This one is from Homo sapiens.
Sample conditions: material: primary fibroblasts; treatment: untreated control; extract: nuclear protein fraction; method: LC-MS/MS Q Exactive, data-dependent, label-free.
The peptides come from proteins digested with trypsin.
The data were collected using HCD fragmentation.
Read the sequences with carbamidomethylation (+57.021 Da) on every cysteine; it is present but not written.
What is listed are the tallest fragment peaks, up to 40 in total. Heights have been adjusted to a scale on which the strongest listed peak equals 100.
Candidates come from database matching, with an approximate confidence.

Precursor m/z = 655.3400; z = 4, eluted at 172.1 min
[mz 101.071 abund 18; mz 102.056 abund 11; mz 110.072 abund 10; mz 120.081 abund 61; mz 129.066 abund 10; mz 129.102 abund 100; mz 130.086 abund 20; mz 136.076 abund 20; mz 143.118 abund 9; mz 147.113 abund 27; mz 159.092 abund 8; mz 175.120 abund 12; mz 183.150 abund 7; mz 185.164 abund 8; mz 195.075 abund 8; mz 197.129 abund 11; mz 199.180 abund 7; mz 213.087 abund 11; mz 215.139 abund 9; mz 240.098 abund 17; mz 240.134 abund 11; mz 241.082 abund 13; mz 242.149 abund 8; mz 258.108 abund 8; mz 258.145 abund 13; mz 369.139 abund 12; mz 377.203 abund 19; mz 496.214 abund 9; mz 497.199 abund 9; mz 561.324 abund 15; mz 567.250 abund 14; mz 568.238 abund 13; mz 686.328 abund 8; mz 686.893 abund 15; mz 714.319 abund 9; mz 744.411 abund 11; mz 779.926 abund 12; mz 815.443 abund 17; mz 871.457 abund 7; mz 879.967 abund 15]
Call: QEQQAFKEAADTERLALQALTEK (fairly high, 90%)
Theoretical neutral mass: 2617.3348 Da
Precursor mass error: -1.5 ppm
Explained intensity: 79%
Source protein: Cytoskeleton-associated protein 4 (CKAP4, Q07065)
Protein positions: 333-355
Marked peaks:
m/z 101.071: a1
m/z 102.056: immonium E
m/z 120.081: immonium F
m/z 129.102: y1-H2O
m/z 130.086: y1-NH3
m/z 147.113: y1
m/z 197.129: internal LT-H2O
m/z 215.139: internal LT
m/z 240.098: b2-H2O
m/z 241.082: b2-NH3
m/z 242.149: internal LQ
m/z 258.108: b2
m/z 258.145: y2-H2O
m/z 369.139: b3-NH3
m/z 377.203: y3
m/z 496.214: b4-H2O
m/z 497.199: b4-NH3
m/z 561.324: y5
m/z 567.250: b5-H2O
m/z 568.238: b5-NH3
m/z 686.893: y12^2
m/z 714.319: b6-H2O
m/z 744.411: y13^2
m/z 779.926: y14^2
m/z 815.443: y15^2
m/z 871.457: y16-NH3^2
m/z 879.967: y16^2